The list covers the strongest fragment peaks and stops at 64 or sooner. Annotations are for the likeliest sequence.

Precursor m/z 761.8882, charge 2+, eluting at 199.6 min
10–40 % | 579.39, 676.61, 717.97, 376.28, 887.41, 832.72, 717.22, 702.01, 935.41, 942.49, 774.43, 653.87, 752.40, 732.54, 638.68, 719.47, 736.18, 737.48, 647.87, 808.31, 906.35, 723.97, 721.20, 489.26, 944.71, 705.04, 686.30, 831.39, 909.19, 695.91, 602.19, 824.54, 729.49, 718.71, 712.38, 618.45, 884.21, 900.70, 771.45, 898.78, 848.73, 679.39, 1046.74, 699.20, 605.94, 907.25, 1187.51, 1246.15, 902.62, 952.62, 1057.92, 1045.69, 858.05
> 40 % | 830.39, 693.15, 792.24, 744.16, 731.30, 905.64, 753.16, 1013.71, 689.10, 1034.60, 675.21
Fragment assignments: 579.39 = y5, 693.15 = y6 +N, 792.24 = y7 +V, 905.64 = y8 +L, 1034.60 = y9 +E, 647.87 = y11++ +FI, 376.28 = b3 +DLF, 489.26 = b4 +I, 618.45 = b5 +E, 731.30 = b6 +L, 830.39 = b7 +V, 944.71 = b8 +N, 1045.69 = b9 +T, 753.16 = p-H2O++, 831.39 = b7 isotope
Potential peptides:
1) DLFIELVNTSESR [very strong]
Formula: C66H107N17O24 | Theoretical neutral mass: 1521.7675 Da | Precursor error: -3.7 ppm | Matched intensity: 36% | Precursor neutral mass: 1521.762 Da

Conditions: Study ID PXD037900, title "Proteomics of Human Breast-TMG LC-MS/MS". Recorded for this sample: organism: Homo sapiens; material: decellularized breast tissue extracellular matrix; method: nanoLC-MS/MS, LTQ-Orbitrap Elite. Peptides were produced with trypsin as the protease. Fragmented using CID. MS2 resolution: low (0.5 m/z tolerance).